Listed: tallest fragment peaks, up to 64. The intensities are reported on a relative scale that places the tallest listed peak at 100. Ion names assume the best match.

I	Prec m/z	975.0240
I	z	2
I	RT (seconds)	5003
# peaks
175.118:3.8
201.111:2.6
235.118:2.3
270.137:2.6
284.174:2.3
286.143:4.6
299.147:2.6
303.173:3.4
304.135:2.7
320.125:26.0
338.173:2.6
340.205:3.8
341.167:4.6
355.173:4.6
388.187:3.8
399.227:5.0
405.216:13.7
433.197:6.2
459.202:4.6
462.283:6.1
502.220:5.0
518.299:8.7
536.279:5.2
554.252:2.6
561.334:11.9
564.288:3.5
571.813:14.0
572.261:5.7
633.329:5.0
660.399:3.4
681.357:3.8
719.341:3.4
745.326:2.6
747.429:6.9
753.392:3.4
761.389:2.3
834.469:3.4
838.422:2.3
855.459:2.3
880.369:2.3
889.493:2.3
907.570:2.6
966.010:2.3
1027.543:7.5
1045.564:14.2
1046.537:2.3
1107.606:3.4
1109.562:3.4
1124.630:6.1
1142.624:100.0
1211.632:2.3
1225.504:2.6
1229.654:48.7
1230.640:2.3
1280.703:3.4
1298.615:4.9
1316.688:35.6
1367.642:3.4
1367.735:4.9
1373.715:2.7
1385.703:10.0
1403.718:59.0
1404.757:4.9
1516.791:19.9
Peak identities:
| m/z | ion |
|---|---|
| 175.118 | y1 |
| 561.334 | y5 |
| 660.399 | y6 |
| 747.429 | y7 |
| 834.469 | y8 |
| 1045.564 | y10 |
| 1142.624 | y11 |
| 571.813 | y11^2+ |
| 1229.654 | y12 |
| 1316.688 | y13 |
| 1403.718 | y14 |
| 1516.791 | y15 |
| 320.125 | b3 |
| 633.329 | b6 |
| 1027.543 | y10-18 |
| 1211.632 | y12-18 |
| 1385.703 | y14-18 |
| 966.010 | precursor-18^2+ |
| 286.143 | int. DGL |
| 399.227 | int. DGLL |
Match: FDGLLSSSPPNSSVVSSLR [very high]
Formula: C84H137N23O30; Theoretical neutral mass: 1947.9902 Da; Intensity explained: 69%; Bond coverage: 12 of 18; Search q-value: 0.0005; Observed mass: 1948.033 Da

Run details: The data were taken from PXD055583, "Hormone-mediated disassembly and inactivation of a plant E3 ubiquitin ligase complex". The sample derives from Arabidopsis thaliana. Protease for the digest: trypsin. What were the spectra measured on? TripleTOF 5600.